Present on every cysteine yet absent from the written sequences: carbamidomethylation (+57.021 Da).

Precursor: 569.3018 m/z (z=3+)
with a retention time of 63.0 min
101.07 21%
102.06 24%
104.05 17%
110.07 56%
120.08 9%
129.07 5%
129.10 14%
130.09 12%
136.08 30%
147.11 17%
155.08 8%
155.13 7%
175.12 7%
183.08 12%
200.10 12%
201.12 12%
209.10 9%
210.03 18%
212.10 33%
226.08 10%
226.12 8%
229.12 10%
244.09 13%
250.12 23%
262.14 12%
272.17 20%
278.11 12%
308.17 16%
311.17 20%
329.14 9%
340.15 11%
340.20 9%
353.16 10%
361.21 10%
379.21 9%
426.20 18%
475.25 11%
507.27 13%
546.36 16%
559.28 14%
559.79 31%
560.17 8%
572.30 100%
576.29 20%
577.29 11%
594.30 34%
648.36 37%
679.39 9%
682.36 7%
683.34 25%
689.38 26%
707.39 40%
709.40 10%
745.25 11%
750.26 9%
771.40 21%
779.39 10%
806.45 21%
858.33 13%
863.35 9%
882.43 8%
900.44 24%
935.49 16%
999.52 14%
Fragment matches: 572.30 [y5] | 110.07 [immonium H] | 707.39 [b7] | 594.30 [b6] | 212.10 [PN internal] | 689.38 [b7-H2O] | 683.34 [y6-NH3] | 900.44 [y8] | 102.06 [immonium E] | 806.45 [b8] | 101.07 [immonium Q] | 771.40 [y7] | 576.29 [b6-H2O] | 311.17 [PNV internal] | 426.20 [EAQP internal] | 147.11 [y1] | 935.49 [b9] | 308.17 [b3] | 129.10 [y1-H2O] | 559.28 [b11-NH3(2+)] | 507.27 [b5] | 200.10 [AQ internal] | 130.09 [y1-NH3] | 201.12 [SL internal] | 262.14 [y2] | 475.25 [y4] | 229.12 [VE internal] | 361.21 [y3] | 209.10 [AH internal] | 329.14 [EAQ internal] | 679.39 [a7] | 379.21 [b4] | 226.12 [QP internal] | 882.43 [y8-H2O] | 682.36 [y6-H2O]
Best hit: VAHAQSLVEAQPNVDK
Confidence in the match: 99%
Theoretical neutral mass: 1704.8795 Da | Error: +2.4 ppm | Species: Homo sapiens | Precursor neutral mass: 1704.884 Da | Residues the ladder does not order: V1-H3, A10-Q11

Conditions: The sample material stems from Homo sapiens. Conditions of this sample: material: cultured cells; method: SILAC triplex (light, medium, heavy), Q Exactive HCD DDA; mixed cell types: embryonic stem cells, embryonic stem cell-derived MSC, bone marrow-derived MSC; extract: nuclear protein fraction; fraction: 4. The peptide ions were fragmented by HCD.